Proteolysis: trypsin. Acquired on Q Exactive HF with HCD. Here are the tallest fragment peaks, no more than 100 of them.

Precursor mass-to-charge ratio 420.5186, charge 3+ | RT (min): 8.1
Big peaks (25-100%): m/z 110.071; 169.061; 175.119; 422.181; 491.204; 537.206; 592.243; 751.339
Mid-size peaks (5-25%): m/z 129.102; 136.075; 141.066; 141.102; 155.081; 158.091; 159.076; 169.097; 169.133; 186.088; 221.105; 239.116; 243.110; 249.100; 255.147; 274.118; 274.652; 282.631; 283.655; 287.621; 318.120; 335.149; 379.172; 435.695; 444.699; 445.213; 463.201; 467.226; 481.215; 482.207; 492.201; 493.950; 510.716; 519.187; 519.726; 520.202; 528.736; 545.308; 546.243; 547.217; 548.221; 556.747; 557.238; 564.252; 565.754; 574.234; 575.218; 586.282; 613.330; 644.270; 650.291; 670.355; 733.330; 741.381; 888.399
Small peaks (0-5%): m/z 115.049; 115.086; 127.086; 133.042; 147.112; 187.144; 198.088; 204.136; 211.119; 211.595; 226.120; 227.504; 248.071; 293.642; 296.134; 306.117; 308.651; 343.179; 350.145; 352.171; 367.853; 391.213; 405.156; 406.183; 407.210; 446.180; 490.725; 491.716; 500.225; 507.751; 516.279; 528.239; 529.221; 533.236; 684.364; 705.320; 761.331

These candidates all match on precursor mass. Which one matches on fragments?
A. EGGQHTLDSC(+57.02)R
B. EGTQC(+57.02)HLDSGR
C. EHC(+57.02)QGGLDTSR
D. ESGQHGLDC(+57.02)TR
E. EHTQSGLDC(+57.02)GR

Option A: EGGQHTLDSC(+57.02)R. Matching b and y ions: 11 for A, 2 for B, 2 for C, 2 for D and 2 for E.

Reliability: 99%
Identified fragments: {"110.071": "H immonium", "115.049": "internal GG", "133.042": "C(cam) immonium", "158.091": "y1-NH3", "159.076": "a2", "169.061": "b2-H2O", "175.119": "y1", "186.088": "internal GQ", "211.595": "y3²⁺", "243.110": "internal GGQ", "248.071": "internal SC(+57.02)", "318.120": "y2-NH3", "335.149": "y2", "405.156": "y3-NH3", "422.181": "y3", "435.695": "y7-H2O²⁺", "444.699": "y7²⁺", "463.201": "b9²⁺", "467.226": "internal HTLD", "491.204": "b5-H2O", "500.225": "y8-NH3²⁺", "528.239": "y9-H2O²⁺", "528.736": "y9-NH3²⁺", "537.206": "y4", "556.747": "y10-H2O²⁺", "557.238": "y10-NH3²⁺", "565.754": "y10²⁺", "592.243": "b6-H2O", "650.291": "y5", "705.320": "b7-H2O", "733.330": "y6-H2O", "751.339": "y6", "888.399": "y7"}